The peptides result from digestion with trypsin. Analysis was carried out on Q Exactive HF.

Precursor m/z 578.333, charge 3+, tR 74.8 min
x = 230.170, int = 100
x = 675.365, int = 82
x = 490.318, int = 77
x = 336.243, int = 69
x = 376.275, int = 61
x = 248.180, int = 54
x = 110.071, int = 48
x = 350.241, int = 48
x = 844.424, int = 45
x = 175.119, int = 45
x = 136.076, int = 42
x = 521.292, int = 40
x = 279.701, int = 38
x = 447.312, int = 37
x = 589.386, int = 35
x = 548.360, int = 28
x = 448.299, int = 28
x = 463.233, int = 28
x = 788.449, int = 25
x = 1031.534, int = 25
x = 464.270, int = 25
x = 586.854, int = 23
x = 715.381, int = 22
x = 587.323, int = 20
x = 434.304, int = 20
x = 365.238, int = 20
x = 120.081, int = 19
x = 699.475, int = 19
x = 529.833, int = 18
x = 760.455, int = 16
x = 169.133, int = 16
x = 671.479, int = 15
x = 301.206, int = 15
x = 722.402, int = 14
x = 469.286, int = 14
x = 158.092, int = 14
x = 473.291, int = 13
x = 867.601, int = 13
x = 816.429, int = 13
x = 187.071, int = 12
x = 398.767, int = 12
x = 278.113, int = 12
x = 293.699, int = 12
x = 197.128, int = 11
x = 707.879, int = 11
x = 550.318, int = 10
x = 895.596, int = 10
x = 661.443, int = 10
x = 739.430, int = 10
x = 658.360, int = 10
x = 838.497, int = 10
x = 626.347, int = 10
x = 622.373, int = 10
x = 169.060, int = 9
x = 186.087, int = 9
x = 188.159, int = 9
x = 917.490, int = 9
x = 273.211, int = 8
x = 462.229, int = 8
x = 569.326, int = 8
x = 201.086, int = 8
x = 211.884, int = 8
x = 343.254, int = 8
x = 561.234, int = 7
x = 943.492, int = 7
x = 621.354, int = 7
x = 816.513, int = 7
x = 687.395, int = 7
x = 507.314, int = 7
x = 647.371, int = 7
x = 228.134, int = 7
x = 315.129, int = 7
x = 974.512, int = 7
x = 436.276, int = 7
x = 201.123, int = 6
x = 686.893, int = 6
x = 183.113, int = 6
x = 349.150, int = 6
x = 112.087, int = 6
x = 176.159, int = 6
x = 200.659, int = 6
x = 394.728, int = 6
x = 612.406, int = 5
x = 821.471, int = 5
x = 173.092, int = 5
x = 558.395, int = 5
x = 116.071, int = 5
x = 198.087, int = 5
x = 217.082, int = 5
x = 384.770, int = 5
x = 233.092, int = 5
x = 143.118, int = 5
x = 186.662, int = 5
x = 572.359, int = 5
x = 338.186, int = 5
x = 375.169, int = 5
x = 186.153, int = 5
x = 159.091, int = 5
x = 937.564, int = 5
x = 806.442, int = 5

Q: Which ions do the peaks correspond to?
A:
tag ion: 230.170
b5: 675.365
y2: 490.318
y1: 376.275
imm Y: 136.076
b3: 521.292
y3: 589.386
b6: 788.449
b9: 1031.534
b2: 464.270
a6: 760.455
b1: 301.206
b7: 917.490
a1: 273.211
y6: 816.513
a5: 647.371
int GGL: 228.134
b8: 974.512
a2: 436.276
y3-NH3: 572.359

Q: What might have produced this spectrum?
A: [TMT6plex]-AYGPGLEGGLVNK[TMT6plex] (very strong, 99%)

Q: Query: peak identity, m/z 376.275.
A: What appears at m/z 376.275 is y1, namely the last residue (K), charge 1+.

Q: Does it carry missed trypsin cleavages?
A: There are none.

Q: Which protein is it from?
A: Filamin C (FLNC, A0A3Q2HZB0), residues 1553 to 1565.

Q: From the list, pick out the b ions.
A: b1, b2, b3, b5, b6, b7, b8 and b9.